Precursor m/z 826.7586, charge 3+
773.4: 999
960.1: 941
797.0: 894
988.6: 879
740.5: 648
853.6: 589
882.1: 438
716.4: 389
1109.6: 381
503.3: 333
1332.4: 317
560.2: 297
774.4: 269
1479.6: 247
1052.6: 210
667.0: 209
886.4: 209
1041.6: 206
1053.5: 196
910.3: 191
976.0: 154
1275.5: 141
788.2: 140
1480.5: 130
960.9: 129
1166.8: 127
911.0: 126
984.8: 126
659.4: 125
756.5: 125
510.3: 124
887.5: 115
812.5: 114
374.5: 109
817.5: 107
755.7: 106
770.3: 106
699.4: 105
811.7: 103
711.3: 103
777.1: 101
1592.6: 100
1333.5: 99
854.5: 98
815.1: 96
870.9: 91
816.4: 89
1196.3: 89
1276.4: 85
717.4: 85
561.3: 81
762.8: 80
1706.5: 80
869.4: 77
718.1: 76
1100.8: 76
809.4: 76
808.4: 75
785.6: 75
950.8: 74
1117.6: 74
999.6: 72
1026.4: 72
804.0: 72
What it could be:
#1 LLAVIGDEDTC(+45.99)VGFLLGGVGEINK - 99%
Modifications: methylthio (MMTS) blocking on C11; Chemical formula: C109H180N26O35S2; Calculated mass: 2477.2546 Da; Precursor mass error: -0.2 ppm; Matched intensity: 78%; Bond coverage: 14 of 23; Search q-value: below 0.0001; From protein: V-type proton ATPase subunit F (BEMITA_LOCUS14194, A0A9P0AJS5); Position in protein: 11-34; Species: Bemisia tabaci; Observed mass: 2477.254 Da; Order not shown by the fragments: L1-V4, G6-D9, T10-V12, E21-I22
Fragment annotation: 773.4: y8, 960.1: b19(2+), 797.0: b15(2+), 988.6: b20(2+), 740.5: b14(2+), 853.6: b16(2+), 882.1: b17(2+), 716.4: y7, 1109.6: b22(2+), 503.3: y4, 1332.4: b13, 560.2: y5, 774.4: y8+i, 1479.6: b14, 667.0: b13(2+), 886.4: y9, 1041.6: y20(2+), 910.3: b18(2+), 976.0: y19-18(2+), 1275.5: b12, 1480.5: b14+i, 1166.8: b23(2+), 984.8: y19(2+), 659.4: y6, 510.3: b5, 887.5: y9+i, 777.1: y15(2+), 1592.6: b15, 1333.5: b13+i, 1276.4: b12+i, 717.4: y7+i, 561.3: y5+i, 869.4: y9-17, 950.8: b19-18(2+), 1117.6: y22-18(2+), 999.6: y10

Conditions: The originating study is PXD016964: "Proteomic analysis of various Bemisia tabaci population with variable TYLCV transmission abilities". The origin of the sample is Bemisia tabaci. The enzyme used for digestion was trypsin. Data were collected on LTQ Orbitrap Velos. Fragment m/z values are accurate only to about 0.5.